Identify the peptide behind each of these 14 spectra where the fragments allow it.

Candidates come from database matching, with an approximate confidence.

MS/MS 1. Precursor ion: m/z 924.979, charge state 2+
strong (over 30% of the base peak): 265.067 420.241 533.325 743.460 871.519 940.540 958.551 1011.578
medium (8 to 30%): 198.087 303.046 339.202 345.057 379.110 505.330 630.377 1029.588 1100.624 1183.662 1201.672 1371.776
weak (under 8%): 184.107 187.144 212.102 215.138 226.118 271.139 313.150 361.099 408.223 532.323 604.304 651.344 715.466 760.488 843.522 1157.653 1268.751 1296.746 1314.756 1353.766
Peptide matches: {"[+304.2071]-DIPLQSAATLGVNPC[+45.9877]": "90%"}
Precursor neutral mass: 1847.943 Da
Ion assignments:
184.11 → int(NP-CO)
187.14 → int(TL-CO)
212.10 → int(NP)
215.14 → int(TL)
265.07 → y2
271.14 → int(GVN)
339.20 → int(PLQ)
361.10 → y3-H2O
379.11 → y3
420.24 → b1
505.33 → a2
533.33 → b2
630.38 → b3
715.47 → a4
743.46 → b4
843.52 → a5
871.52 → b5
940.54 → b6-H2O
958.55 → b6
1011.58 → b7-H2O
1029.59 → b7
1100.62 → b8
1183.66 → b9-H2O
1201.67 → b9
1296.75 → b10-H2O
1314.76 → b10
1353.77 → b11-H2O
1371.78 → b11

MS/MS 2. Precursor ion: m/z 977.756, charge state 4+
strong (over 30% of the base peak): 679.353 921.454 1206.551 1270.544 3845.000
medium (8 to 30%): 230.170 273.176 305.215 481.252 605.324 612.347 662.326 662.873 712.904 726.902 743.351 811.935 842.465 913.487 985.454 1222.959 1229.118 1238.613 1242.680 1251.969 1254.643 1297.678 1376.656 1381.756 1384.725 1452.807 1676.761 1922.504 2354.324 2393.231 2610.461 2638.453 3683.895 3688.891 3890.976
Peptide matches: {"[TMTpro]-NGEK[TMTpro]GETGAP[Oxidation]GLK[TMTpro]GENGLP[Oxidation]GDNGAP[Oxidation]GPM[Oxidation]GPR": "25%"}
Precursor neutral mass: 3906.995 Da
Ion assignments:
305.22 → whole tag
605.32 → b3
612.35 → b6 2+
662.87 → b7 2+
679.35 → y7-CH4SO
726.90 → b9 2+
743.35 → y7
811.94 → b11 2+
842.47 → b17 3+
921.45 → y10-CH4SO
985.45 → y10
1206.55 → y13-CH4SO
1270.54 → y13
1376.66 → y15-CH4SO
1381.76 → b8
1452.81 → b9
1676.76 → y18-CH4SO
2354.32 → b15
2610.46 → a18
2638.45 → b18

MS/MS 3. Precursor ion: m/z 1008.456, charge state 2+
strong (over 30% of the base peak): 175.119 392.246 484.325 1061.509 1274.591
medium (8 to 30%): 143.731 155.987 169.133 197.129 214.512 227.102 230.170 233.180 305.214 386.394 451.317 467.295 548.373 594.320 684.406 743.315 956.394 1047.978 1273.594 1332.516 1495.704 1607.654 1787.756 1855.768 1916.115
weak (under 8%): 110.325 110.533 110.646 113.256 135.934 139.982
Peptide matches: {"[+304.2071]-SW[+15.9949]C[+45.9877]PDC[+45.9877]VEAEPVIR": "40%"}
Precursor neutral mass: 2014.897 Da
Ion assignments:
169.13 → int(PV-CO)
175.12 → y1
197.13 → int(PV)
227.10 → int(EP)
305.21 → whole tag
392.25 → b1
467.30 → y4-NH3
484.33 → y4
594.32 → b2
684.41 → y6
743.32 → b3
1061.51 → y9
1273.59 → y11
1332.52 → b8
1607.65 → y13-NH3

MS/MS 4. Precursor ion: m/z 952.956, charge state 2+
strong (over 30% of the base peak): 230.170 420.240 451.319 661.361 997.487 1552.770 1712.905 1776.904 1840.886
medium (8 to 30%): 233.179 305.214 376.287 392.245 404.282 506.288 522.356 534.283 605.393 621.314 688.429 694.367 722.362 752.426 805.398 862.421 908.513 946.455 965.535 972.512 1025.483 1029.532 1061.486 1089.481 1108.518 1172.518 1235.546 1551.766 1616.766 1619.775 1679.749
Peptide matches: {"[TMTpro]-VSDSSDSM[Oxidation]DTGAGSIR": "50%"}
Precursor neutral mass: 1903.897 Da
Ion assignments:
305.21 → whole tag
376.29 → a1
404.28 → b1
661.36 → y7
946.46 → y10-CH4SO
1061.49 → y11-CH4SO
1235.55 → y13-CH4SO

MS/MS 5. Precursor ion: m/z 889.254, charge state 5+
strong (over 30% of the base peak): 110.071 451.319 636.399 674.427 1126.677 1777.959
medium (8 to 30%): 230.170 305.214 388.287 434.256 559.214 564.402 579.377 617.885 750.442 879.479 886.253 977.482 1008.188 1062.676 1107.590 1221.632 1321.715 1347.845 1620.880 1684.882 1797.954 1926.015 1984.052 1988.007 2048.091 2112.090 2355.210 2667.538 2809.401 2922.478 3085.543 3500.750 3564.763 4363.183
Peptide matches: {"[TMTpro]-ELM[Oxidation]K[TMTpro]PW[Dioxidation]QDLQGEIETHTDIYHNLDENGQK[TMTpro]": "85%"}
Molecular formula: C175[13C]21H304N44[15N]6O64S; Precursor neutral mass: 4441.234 Da
Ion assignments:
110.07 → imm(H)
305.21 → whole tag
434.26 → b1
451.32 → y1
559.21 → int(PW[Dioxidation]QD)
579.38 → y2
636.40 → y3
750.44 → y4
879.48 → y5
977.48 → y6-NH3
1062.68 → b4-CH4SO
1107.59 → y7
1126.68 → b4
1221.63 → y8
1620.88 → b8-CH4SO
1684.88 → b8
1797.95 → b9
1926.02 → b10
2048.09 → b12-CH4SO
2112.09 → b12

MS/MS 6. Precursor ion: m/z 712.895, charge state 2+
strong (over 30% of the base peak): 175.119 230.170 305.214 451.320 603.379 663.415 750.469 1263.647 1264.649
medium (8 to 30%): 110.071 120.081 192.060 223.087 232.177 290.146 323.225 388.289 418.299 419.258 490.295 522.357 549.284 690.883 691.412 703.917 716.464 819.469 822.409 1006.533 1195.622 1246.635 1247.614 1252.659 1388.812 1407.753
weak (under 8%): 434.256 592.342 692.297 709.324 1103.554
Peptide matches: {"[TMTpro]-NAILTQW[Trp->Kynurenin]DR": "85%"}
Molecular formula: C56[13C]7H102N16[15N]2O19; Precursor neutral mass: 1423.775 Da
Ion assignments:
175.12 → y1
290.15 → y2
305.21 → whole tag
419.26 → b1
490.30 → b2
603.38 → b3
692.30 → y5-NH3
709.32 → y5
716.46 → b4
822.41 → y6
1006.53 → y8

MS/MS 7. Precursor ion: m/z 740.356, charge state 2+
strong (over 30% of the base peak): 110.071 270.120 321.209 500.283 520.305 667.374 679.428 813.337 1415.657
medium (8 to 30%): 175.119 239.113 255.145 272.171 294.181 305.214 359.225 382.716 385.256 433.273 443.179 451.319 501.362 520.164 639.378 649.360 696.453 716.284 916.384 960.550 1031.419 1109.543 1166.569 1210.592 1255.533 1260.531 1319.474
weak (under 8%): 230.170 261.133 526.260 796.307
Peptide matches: {"[+304.2071]-QSFPPVC[+45.9877]THN": "90%"}
Precursor neutral mass: 1478.697 Da
Ion assignments:
110.07 → imm(H)
239.11 → int(TH)
270.12 → y2
294.18 → int(PPV)
305.21 → whole tag
433.27 → b1
443.18 → int(PPVC[+45.9877])
520.16 → y4
520.31 → b2
639.38 → a3
649.36 → b3-H2O
667.37 → b3
716.28 → y6
796.31 → y7-NH3
813.34 → y7
960.55 → b6
1109.54 → b7
1210.59 → b8

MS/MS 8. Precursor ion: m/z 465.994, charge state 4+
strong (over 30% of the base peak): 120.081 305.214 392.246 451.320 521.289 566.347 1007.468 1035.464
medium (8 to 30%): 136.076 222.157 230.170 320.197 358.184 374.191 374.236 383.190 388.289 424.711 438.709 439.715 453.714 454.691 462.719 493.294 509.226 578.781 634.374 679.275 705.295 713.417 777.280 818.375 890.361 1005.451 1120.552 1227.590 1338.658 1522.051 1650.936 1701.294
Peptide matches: {"[TMTpro]-SELAYEIFDK[TMTpro] with a calcium ion in place of two protons (+37.947 Da); the site is not settled": "90%"}
Precursor neutral mass: 1859.947 Da
Ion assignments:
120.08 → imm(F)
136.08 → imm(Y)
305.21 → whole tag
392.25 → b1
451.32 → y1
493.29 → a2
521.29 → b2
566.35 → y2
578.78 → y6 2+
634.37 → b3
713.42 → y3
1007.47 → a6
1035.46 → b6
1227.59 → y7

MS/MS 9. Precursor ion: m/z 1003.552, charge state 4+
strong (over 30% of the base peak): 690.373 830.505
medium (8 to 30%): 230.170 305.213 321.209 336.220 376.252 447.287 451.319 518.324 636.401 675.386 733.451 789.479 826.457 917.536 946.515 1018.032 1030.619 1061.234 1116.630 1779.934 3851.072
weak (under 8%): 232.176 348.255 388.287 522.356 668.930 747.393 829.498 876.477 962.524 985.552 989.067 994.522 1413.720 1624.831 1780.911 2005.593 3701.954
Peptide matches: {"[TMTpro]-AAAGDGPSASEK[TMTpro]EPSAPATEK[TMTpro]DLSPPNAK[TMTpro] picked at isotope +1": "99%"}
Molecular formula: C149[13C]28H289N37[15N]8O58; Precursor neutral mass: 4010.179 Da (M+1 peak)
Ion assignments:
305.21 → whole tag
348.26 → a1
376.25 → b1
447.29 → b2
451.32 → y1
518.32 → b3
522.36 → y2
636.40 → y3
690.37 → b5
733.45 → y4
747.39 → b6
789.48 → y9 2+
830.51 → y5
917.54 → y6
946.52 → int(PATEK[TMTpro]D)
1018.03 → b16 2+
1030.62 → y7
1779.93 → b13
2005.59 → parent 2+

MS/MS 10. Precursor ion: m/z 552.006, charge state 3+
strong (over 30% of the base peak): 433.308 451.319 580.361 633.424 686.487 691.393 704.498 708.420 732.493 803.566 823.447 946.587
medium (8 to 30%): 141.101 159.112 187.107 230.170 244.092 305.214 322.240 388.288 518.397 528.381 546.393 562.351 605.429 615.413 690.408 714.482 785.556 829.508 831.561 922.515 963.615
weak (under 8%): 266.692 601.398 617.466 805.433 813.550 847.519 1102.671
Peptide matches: {"[TMTpro]-KLSVVDQEK[TMTpro]": "95%"}
Molecular formula: C61[13C]14H130N14[15N]4O22; Precursor neutral mass: 1652.996 Da
Ion assignments:
159.11 → int(SV-CO)
187.11 → int(SV)
244.09 → int(DQ)
305.21 → whole tag
433.31 → b1
451.32 → y1
518.40 → a2
528.38 → b2-H2O
546.39 → b2
562.35 → y2-H2O
580.36 → y2
605.43 → a3
615.41 → b3-H2O
633.42 → b3
690.41 → y3-H2O
691.39 → y3-NH3
704.50 → a4
708.42 → y3
714.48 → b4-H2O
732.49 → b4
803.57 → a5
805.43 → y4-H2O
813.55 → b5-H2O
823.45 → y4
831.56 → b5
922.52 → y5
946.59 → b6

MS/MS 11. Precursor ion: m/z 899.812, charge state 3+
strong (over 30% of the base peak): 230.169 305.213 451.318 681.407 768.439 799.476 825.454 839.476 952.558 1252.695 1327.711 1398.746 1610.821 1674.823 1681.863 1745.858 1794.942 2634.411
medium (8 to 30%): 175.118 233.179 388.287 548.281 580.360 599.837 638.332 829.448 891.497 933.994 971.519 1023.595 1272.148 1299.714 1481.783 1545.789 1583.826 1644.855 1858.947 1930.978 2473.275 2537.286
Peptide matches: {"[TMTpro]-EK[TMTpro]NW[Dioxidation]EAM[Oxidation]EALASTEK[TMTpro]": "85%"}
Molecular formula: C98[13C]21H192N22[15N]6O39S; Precursor neutral mass: 2696.414 Da
Ion assignments:
305.21 → whole tag
451.32 → y1
580.36 → y2
599.84 → b4 2+
681.41 → y3
768.44 → y4
839.48 → y5
952.56 → y6
1023.60 → y7
1299.71 → a5
1327.71 → b5
1398.75 → b6
1481.78 → b7-CH4SO
1545.79 → b7
1610.82 → b8-CH4SO
1674.82 → b8
1681.86 → b9-CH4SO
1745.86 → b9
1794.94 → b10-CH4SO
1858.95 → b10

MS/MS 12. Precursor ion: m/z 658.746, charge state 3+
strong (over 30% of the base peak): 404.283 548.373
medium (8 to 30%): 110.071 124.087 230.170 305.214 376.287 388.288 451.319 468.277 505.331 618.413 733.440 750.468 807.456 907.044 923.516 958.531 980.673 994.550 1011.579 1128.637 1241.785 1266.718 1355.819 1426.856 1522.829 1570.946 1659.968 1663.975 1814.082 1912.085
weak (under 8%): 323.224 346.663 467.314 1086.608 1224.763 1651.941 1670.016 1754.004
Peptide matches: {"[TMTpro]-VTLDW[Trp->Kynurenin]AK[TMTpro]PK[TMTpro]": "90%"}
Molecular formula: C73[13C]21H155N15[15N]6O23; Precursor neutral mass: 1973.216 Da
Ion assignments:
305.21 → whole tag
376.29 → a1
404.28 → b1
451.32 → y1
505.33 → b2
548.37 → y2
618.41 → b3
733.44 → b4
923.52 → b5
980.67 → y3
994.55 → b6
1224.76 → y5-NH3
1241.79 → y5
1426.86 → b7
1570.95 → y8

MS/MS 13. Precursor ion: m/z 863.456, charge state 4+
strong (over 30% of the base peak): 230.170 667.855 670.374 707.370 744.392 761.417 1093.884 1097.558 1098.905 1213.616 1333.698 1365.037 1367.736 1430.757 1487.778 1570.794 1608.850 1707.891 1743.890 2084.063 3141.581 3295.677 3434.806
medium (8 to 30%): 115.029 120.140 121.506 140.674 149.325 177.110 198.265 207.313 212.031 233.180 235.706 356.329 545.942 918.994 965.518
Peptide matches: {"[TMTpro]-GESGNK[TMTpro]GEPGSVGAQGPP[Oxidation]GPSGEEGK[TMTpro]R": "30%"}
Precursor neutral mass: 3449.795 Da
Ion assignments:
707.37 → y11-NH3 2+
744.39 → y12 2+
761.42 → b10 2+
965.52 → y17 2+
1333.70 → y10
1367.74 → b8
1430.76 → y11
1487.78 → y12
1608.85 → b11
1707.89 → b12
1743.89 → y15
2084.06 → y19

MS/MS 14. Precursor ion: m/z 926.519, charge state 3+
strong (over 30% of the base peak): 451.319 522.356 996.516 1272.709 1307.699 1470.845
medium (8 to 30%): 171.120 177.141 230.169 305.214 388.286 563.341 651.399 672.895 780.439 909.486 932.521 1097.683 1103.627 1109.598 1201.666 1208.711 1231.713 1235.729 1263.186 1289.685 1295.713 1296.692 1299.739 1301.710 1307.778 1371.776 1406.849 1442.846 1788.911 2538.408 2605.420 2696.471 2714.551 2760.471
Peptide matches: {"[TMTpro]-K[TMTpro]GESVM[Dioxidation]VVPTLSEEEAK[TMTpro]": "80%"}
Precursor neutral mass: 2776.535 Da
Ion assignments:
305.21 → whole tag
451.32 → y1
522.36 → y2
651.40 → y3
780.44 → y4
909.49 → y5
996.52 → y6
1109.60 → y7
1272.71 → b6
1289.69 → y9-H2O
1307.70 → y9
1371.78 → b7
1442.85 → a8
1470.85 → b8

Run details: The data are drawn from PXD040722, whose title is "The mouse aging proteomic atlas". In terms of species, the sample is from Mus musculus. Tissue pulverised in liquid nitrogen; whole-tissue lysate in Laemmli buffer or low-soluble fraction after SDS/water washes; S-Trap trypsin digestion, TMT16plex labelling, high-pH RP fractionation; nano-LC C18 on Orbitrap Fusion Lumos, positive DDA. Cleavage enzyme: trypsin. The instrument in this experiment was Orbitrap Fusion Lumos.